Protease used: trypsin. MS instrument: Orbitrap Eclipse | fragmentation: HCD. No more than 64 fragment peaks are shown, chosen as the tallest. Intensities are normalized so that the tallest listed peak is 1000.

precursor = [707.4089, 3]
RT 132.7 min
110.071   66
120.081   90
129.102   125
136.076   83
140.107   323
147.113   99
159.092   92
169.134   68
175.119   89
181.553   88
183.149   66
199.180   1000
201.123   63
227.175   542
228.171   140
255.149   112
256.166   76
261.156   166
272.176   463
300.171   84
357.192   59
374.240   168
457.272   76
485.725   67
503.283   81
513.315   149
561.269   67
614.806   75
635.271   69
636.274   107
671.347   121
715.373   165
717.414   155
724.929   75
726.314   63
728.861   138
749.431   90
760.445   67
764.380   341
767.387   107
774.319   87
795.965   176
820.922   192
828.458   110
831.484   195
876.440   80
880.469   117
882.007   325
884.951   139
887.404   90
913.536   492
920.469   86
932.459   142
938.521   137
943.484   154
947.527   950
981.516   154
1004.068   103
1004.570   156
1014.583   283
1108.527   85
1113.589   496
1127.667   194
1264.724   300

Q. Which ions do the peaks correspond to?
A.
* 147.113 = y1+
* 261.156 = y3+
* 374.240 = y4+
* 503.283 = y5+
* 717.414 = y7+
* 913.536 = y9+
* 457.272 = y9++
* 1014.583 = y10+
* 1127.667 = y11+
* 1264.724 = y12+
* 724.929 = y13++
* 760.445 = y14++
* 795.965 = y15++
* 831.484 = y16++
* 882.007 = y17++
* 947.527 = y18++
* 1004.068 = y19++
* 227.175 = b2+
* 129.102 = y1-H2O+
* 300.171 = y6-NH3++
* 938.521 = y18-H2O++
* 199.180 = a2+
* 201.123 = internal VT
* 228.171 = internal AK(prop)-CO
* 256.166 = internal AK(prop)
* 110.071 = immonium H
* 1004.570 = y19++ isotope

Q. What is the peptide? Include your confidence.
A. IIMTAAAK(prop)HLTPVTLELGGK
ID confidence: very likely

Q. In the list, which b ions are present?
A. b2.

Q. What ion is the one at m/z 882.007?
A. m/z 882.007, ion y17++, the last 17 residues (TAAAKHLTPVTLELGGK), charge 2+.